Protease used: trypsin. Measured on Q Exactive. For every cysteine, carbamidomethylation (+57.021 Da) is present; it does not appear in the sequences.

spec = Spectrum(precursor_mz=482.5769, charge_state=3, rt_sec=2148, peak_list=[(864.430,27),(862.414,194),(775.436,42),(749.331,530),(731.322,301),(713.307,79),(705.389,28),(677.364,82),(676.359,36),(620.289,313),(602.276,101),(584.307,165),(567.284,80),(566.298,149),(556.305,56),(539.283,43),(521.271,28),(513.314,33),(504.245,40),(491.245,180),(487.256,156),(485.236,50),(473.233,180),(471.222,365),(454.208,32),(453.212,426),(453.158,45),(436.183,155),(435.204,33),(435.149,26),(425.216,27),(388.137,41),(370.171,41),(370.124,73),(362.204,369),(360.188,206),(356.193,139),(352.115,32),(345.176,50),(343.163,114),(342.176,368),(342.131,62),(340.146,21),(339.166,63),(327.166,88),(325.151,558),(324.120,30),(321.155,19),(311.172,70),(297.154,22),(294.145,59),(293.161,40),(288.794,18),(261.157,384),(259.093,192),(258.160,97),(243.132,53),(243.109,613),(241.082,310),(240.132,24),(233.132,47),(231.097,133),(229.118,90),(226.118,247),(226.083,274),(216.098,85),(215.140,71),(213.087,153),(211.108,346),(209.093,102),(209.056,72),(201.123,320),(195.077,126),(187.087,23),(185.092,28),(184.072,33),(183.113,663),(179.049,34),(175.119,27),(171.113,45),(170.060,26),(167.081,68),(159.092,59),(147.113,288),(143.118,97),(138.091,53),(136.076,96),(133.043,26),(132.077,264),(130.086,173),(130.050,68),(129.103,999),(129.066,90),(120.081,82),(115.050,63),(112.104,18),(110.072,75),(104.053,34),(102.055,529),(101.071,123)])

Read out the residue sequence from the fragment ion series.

Precursor m/z = 482.5769, charge = 3+, neutral mass = 1444.709 Da.

The y series is read from the C-terminus and starts from water plus a proton (19.018):
y1 147.113: +128.095 = K
y2 261.157: +114.044 = N
y3 362.204: +101.047 = T
y4 491.245: +129.041 = E
y5 620.289: +129.044 = E
y6 749.331: +129.042 = E
y7 862.414: +113.083 = L/I
Whole peptide (MH+) minus the last y ion: 583.30 = a gap of unknown composition

b series, reading in from the N-terminus, initial value a proton (1.007):
b2 229.118: +228.111 = a gap (could be D + L/I, or E + V, or M + P, in either order)
b3 343.163: +114.045 = N
b4 471.222: +128.059 = Q
b5 584.307: +113.085 = L/I

What the steps support is <gap 228.111>NQLLEEETNK; they leave the rest open. I and L are not distinguished.

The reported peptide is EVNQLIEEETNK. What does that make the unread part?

- EV: calculated 228.111, observed 228.111
The peptide's calculated mass is 1444.705 Da.

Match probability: 0.99
Matched peaks:
101.07  Q immonium
102.06  a1+
129.10  y1-H2O+
130.09  y1-NH3+
147.11  y1+
201.12  a2+
211.11  b2-H2O+
213.09  internal-ET-H2O
215.14  internal-IE-CO
216.10  internal-TN
229.12  b2+
231.10  internal-ET
241.08  internal-EE-H2O
243.11  internal-NQ
243.13  internal-IE
259.09  internal-EE
261.16  y2+
325.15  b3-H2O+
342.18  internal-VNQ
343.16  b3+
345.18  y3-NH3+
356.19  internal-NQL
362.20  y3+
370.12  internal-EEE-H2O
388.14  internal-EEE
453.21  b4-H2O+
471.22  b4+
473.23  y4-H2O+
491.25  y4+
566.30  b5-H2O+
567.28  b5-NH3+
584.31  b5+
602.28  y5-H2O+
620.29  y5+
731.32  y6-H2O+
749.33  y6+
862.41  y7+